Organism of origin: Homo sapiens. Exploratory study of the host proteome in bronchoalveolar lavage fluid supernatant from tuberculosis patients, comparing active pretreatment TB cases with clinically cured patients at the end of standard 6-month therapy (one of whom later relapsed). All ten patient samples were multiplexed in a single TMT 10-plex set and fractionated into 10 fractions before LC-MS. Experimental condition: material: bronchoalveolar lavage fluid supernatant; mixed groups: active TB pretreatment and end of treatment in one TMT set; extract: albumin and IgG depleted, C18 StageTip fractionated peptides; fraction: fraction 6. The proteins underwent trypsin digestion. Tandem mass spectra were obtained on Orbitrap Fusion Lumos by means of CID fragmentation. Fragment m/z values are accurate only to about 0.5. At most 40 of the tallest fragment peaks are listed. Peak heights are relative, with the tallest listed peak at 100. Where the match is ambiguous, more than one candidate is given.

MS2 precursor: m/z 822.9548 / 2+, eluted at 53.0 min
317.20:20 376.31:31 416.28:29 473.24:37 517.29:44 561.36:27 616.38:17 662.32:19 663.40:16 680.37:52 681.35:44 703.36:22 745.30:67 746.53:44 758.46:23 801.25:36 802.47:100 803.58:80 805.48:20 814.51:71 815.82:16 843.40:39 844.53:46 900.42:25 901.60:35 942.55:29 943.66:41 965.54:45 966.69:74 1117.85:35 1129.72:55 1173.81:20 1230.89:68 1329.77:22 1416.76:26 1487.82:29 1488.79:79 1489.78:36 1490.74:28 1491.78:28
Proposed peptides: {"[TMT6plex]-SVTYYGPSGQK[TMT6plex]": "99%"}
PTMs: a TMT 6/10/11-plex tag on the N-terminus and a TMT 6/10/11-plex tag on K11 | Theoretical neutral mass: 1643.8925 Da | Protein match: CD166 antigen (ALCAM, Q13740) | Stretches of unproven order: P7-S8, G9-Q10
What each peak is: y1+ 376.31 | y3+ 561.36 | y5+ 745.30 | y6+ 802.47 | y7+ 965.54 | b1+ 317.20 | b2+ 416.28 | b3+ 517.29 | b4+ 680.37 | b5+ 843.40 | b6+ 900.42 | b4-H2O+ 662.32